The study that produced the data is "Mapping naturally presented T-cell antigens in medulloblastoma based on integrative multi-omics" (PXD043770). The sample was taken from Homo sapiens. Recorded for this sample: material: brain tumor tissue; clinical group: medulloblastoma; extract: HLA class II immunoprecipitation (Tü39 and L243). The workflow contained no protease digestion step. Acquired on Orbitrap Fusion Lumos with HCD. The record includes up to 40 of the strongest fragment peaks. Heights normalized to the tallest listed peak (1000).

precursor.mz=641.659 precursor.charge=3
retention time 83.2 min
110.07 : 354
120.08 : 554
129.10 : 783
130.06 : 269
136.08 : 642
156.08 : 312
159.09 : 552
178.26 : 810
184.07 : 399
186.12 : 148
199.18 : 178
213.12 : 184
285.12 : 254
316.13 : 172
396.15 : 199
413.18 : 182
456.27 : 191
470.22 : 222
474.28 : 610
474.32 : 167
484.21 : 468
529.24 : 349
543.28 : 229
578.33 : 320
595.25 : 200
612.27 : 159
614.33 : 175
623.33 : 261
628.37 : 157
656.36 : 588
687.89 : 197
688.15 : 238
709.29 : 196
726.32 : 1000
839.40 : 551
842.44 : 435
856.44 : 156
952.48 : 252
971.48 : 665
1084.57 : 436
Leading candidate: GKEDLIWELLNQAQEH
Assignment confidence: 0.99
Mods: none
Intensity explained: 53%
Neutral mass: 1921.955 Da
Order not shown by the fragments: G1-K2, E3-L5
Peak labels: 110.07 = Imm-H; 156.08 = y1; 159.09 = Imm-W; 186.12 = b2; 285.12 = y2; 316.13 = internal WE; 396.15 = y3-NH3; 413.18 = y3; 484.21 = y4; 543.28 = b5; 595.25 = y5-NH3; 612.27 = y5; 628.37 = a6; 656.36 = b6; 709.29 = y6-NH3; 726.32 = y6; 839.40 = y7; 842.44 = b7; 952.48 = y8; 971.48 = b8; 1084.57 = b9